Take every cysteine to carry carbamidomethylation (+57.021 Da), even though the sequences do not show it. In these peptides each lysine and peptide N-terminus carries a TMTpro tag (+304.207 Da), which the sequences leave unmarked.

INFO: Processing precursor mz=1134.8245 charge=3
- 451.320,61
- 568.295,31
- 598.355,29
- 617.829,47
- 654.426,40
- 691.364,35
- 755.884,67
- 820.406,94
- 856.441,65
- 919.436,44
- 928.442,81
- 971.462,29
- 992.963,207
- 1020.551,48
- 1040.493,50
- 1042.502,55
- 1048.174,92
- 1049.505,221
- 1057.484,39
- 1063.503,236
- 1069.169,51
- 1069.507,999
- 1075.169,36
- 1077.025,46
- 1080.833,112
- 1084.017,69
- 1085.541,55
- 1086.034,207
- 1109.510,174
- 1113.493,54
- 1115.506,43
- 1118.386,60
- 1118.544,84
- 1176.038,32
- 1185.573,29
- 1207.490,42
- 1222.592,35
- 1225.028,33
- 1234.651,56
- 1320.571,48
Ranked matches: {"HIVNHDDVFEESEELS(ph)S(ph)DEEM(ox)K": "99%"}
Chemical formula: C125[13C]14H216N30[15N]4O58P2S | Calculated monoisotopic mass: 3401.4545 Da | Precursor error: -0.8 ppm | Backbone bonds with an ion: 14 of 21 | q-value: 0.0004 | Protein: Erbin (Erbin, Q80TH2) | Residues: 584-605 | Organism: Mus musculus | Measured neutral mass: 3401.452 Da | Order not fixed by the main ion series: H1-V3, N4-D6, S12-E13
Fragment assignments: 1049.505 = b15(2+), 992.963 = b14(2+), 820.406 = b11(2+), 928.442 = b13(2+), 1084.017 = b16-H3PO4(2+), 755.884 = b10(2+), 856.441 = y4, 451.320 = y1, 1234.651 = b8, 1113.493 = p-CH4SO(3+), 1040.493 = y6-H3PO4, 1320.571 = y8-H3PO4, 1020.551 = b6, 617.829 = b8(2+), 919.436 = b13-H2O(2+), 1207.490 = y7-H3PO4, 654.426 = b3, 691.364 = b9(2+), 1225.028 = b18-H3PO4(2+), 568.295 = b7(2+), 598.355 = y2, 971.462 = y5

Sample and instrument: Species: Mus musculus. Sample conditions: material: bone marrow-derived macrophages. Digestion of the proteins employed trypsin. For these measurements the instrument was Orbitrap Eclipse and fragmentation was done by CID.